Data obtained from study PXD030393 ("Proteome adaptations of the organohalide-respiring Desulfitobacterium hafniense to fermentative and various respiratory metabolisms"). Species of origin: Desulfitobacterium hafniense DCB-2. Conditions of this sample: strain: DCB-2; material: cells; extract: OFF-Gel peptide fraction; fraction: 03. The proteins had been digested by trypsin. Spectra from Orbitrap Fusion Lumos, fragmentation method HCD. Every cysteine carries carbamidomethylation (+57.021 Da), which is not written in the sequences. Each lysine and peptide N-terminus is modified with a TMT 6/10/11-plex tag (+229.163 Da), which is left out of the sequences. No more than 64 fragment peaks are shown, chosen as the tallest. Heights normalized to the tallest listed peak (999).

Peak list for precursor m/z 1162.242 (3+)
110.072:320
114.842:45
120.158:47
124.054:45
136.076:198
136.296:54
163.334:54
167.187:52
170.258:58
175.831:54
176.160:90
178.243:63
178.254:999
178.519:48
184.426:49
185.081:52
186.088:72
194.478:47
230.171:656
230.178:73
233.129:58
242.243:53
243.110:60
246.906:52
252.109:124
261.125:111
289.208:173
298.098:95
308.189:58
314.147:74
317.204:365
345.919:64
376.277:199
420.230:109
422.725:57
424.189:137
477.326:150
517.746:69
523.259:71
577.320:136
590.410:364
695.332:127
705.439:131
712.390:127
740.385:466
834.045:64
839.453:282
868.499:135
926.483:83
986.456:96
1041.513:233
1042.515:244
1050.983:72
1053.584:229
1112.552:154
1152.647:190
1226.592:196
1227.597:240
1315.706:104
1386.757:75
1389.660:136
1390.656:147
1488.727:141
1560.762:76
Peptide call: SPYYVSDANYVACHNQAYVGQYDLTK
Assignment confidence: 0.99
PTMs: only the fixed ones; Molecular formula: C151[13C]8H232N36[15N]2O48S; Calculated mass: 3483.6811 Da; Share of listed intensity explained: 71%
Peak annotations: {"376.277": "y1", "477.326": "y2", "590.410": "y3", "705.439": "y4", "868.499": "y5", "1053.584": "y7", "1152.647": "y8", "1315.706": "y9", "1386.757": "y10", "317.204": "b1", "577.320": "b3", "740.385": "b4", "839.453": "b5", "926.483": "b6", "1041.513": "b7", "1112.552": "b8", "1226.592": "b9", "1389.660": "b10", "1488.727": "b11", "289.208": "a1", "712.390": "a4", "186.088": "internal AN", "233.129": "internal PY-CO", "243.110": "internal NQ", "252.109": "internal HN", "261.125": "internal PY", "298.098": "internal CH", "314.147": "internal NQA", "424.189": "internal PYY", "523.259": "internal PYYV", "110.072": "immonium H", "136.076": "immonium Y", "230.171": "whole tag", "1042.515": "b7 isotope", "1227.597": "b9 isotope", "1390.656": "b10 isotope"}